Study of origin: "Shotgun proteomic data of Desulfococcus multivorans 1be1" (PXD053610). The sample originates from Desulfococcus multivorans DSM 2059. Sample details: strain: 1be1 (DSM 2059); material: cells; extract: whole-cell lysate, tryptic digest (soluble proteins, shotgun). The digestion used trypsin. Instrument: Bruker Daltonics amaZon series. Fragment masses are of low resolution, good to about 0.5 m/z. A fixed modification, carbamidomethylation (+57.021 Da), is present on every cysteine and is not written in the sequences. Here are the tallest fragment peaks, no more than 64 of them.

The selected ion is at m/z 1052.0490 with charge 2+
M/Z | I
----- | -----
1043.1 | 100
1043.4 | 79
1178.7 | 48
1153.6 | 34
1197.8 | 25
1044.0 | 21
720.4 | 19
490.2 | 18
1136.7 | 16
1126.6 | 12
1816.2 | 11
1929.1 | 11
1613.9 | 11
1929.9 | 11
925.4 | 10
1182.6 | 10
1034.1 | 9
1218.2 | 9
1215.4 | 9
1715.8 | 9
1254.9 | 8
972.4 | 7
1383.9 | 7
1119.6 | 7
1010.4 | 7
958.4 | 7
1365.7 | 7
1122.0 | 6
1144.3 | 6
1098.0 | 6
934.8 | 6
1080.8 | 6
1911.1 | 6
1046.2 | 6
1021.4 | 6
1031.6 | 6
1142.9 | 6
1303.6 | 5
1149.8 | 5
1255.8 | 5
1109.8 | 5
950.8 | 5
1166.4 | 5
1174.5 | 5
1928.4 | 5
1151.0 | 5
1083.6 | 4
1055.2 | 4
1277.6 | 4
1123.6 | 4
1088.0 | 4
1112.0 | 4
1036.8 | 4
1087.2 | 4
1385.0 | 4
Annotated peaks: y(4) = 490.2, y(6) = 720.4, y(10) = 1178.7, y(11) = 1277.6, b(10) = 925.4, b(12) = 1153.6, b(13) = 1254.9, b(14) = 1383.9, b(16) = 1613.9, b(18) = 1816.2, b(19) = 1929.1, y(9)-H2O = 1031.6, b(11)-H2O = 1036.8, b(14)-H2O = 1365.7, b(19)-H2O = 1911.1, p-H2O(2+) = 1043.1, b(13) isotope = 1255.8, b(14) isotope = 1385.0, b(19) isotope = 1929.9
Assignment: VVSGLADAIVEVTETETTIR
Chance of being right: 90%
Lower-ranked matches: none close
Elemental formula: C90H155N23O34
Monoisotopic mass: 2102.1107 Da
Precursor mass error: -12.9 ppm
Intensity explained: 49%
Backbone bonds with an ion: 8 of 19
Order taken from the database: V1-I9, E11-V12, T15-E16